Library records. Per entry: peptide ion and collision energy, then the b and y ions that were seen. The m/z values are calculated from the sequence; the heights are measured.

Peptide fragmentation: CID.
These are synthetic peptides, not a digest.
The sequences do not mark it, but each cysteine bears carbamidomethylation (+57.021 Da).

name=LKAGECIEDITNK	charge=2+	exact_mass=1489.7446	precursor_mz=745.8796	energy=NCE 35
M/Z,RA,ion
242.186,0.10,b2
261.156,0.09,y2
313.223,0.05,b3
362.203,0.15,y3
370.245,0.01,b4
386.705,0.02,b7++
475.287,0.37,y4
499.287,0.12,b5
590.314,0.20,y5
615.805,0.02,b11++
625.290,0.02,y11++
659.318,0.06,b6
672.827,0.05,b12++
689.338,0.33,y12++
719.357,0.23,y6
772.402,0.10,b7
832.441,0.10,y7
901.445,0.15,b8
992.472,0.32,y8
1016.472,0.53,b9
1121.514,0.07,y9
1129.556,0.26,b10
1178.536,0.35,y10
1230.604,0.14,b11
1249.573,1.00,y11
1344.646,0.07,b12

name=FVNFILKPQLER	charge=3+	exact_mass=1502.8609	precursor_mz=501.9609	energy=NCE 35
M/Z,RA,ion
247.144,0.07,b2
321.682,0.02,y5++
361.187,0.04,b3
385.730,0.08,y6++
442.272,0.13,y7++
480.289,0.02,b8++
572.348,0.18,y9++
621.340,0.07,b5
629.369,1.00,y10++
642.357,0.08,y5
678.904,0.04,y11++
734.424,0.02,b6

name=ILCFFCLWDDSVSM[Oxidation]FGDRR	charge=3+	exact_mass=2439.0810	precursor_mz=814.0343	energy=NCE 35
M/Z,RA,ion
331.220,0.02,y2
387.206,0.06,b3
534.274,0.03,b4
535.756,0.02,y9++
593.269,0.04,y10++
650.337,0.03,y5
681.343,0.03,b5
743.823,0.05,y12++
797.372,0.06,y6
800.365,0.05,y13++
841.374,0.01,b6
880.380,0.21,y14++
954.458,0.34,b7
1027.448,0.47,y16++
1070.505,0.02,y9
1107.464,1.00,y17++
1140.537,0.01,b8
1164.006,0.06,y18++
1185.532,0.01,y10

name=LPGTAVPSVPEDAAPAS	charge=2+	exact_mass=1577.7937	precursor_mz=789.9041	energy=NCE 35
M/Z,RA,ion
274.140,0.27,y3
345.177,0.03,y4
440.250,0.02,b5
531.241,0.05,y6
539.319,0.35,b6
660.284,0.02,y7
723.404,0.05,b8
757.336,0.70,y8
822.472,0.64,b9
1040.490,0.59,y11
1048.567,0.03,b11
1139.558,0.03,y12
1163.594,0.01,b12
1234.631,0.06,b13
1305.668,1.00,b14

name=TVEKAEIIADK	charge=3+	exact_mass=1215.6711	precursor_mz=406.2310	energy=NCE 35
M/Z,RA,ion
201.123,0.13,b2
223.634,0.02,y4++
280.176,0.01,y5++
330.166,0.01,b3
333.177,0.07,y3
386.216,0.03,b7++
442.758,0.01,b8++
444.263,0.03,y8++
446.261,0.07,y4
458.261,0.01,b4
508.785,1.00,y9++
558.319,0.11,y10++
559.345,0.03,y5
658.341,0.03,b6
759.425,0.02,y7
771.425,0.03,b7